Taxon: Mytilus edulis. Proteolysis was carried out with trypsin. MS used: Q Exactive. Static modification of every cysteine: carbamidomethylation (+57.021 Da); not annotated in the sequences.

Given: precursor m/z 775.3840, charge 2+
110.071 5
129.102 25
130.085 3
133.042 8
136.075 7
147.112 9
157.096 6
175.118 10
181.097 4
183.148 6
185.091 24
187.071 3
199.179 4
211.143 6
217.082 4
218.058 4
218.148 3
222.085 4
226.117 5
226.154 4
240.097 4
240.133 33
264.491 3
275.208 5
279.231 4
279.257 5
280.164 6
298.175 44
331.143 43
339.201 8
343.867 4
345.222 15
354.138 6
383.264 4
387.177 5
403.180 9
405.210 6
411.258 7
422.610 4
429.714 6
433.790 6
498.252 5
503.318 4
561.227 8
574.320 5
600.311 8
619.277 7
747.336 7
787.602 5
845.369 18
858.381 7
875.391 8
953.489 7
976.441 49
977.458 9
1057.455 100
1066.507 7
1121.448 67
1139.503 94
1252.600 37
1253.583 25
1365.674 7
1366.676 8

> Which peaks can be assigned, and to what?
175.12 -> y1 +R | 619.28 -> y6 | 747.34 -> y7 +Q | 875.39 -> y8 +Q | 976.44 -> y9 +T | 1139.50 -> y10 +Y | 1365.67 -> y12 +II | 185.09 -> b2 +SP | 298.18 -> b3 +I | 411.26 -> b4 +I | 574.32 -> b5 +Y | 280.16 -> b3-H2O | 157.10 -> a2 | 383.26 -> a4 | 136.08 -> imm. Y | 1366.68 -> y12 13C

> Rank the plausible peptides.
- SPIIYTQQNSGGER 99%